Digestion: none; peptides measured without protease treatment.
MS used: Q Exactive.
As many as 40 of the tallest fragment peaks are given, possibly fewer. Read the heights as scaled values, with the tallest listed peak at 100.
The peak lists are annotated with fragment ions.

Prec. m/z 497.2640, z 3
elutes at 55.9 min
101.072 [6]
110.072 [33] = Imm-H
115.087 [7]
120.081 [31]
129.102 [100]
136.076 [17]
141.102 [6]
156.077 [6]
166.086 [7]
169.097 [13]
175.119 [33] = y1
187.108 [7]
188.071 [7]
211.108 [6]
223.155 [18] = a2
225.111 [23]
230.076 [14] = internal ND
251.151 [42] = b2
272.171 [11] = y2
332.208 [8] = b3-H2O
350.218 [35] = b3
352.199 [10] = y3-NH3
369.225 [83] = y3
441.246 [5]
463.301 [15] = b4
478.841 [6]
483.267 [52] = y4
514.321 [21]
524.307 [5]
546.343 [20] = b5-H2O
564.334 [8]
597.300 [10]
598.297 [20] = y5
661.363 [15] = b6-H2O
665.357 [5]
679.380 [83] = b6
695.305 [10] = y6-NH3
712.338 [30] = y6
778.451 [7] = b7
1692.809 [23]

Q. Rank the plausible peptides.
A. HLVLTDVNDNPPR [99%]

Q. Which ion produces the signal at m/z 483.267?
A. The peak at m/z 483.267 comes from y4, that is, the last 4 residues (NPPR), charge 1+.

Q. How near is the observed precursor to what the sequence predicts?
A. The expected m/z is 497.2634, making the error +1.1 ppm.

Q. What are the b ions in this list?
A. b2, b3, b4, b6 and b7.

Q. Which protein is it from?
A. Cadherin-17 (Cdh17, Q9R100), residues 653 to 665.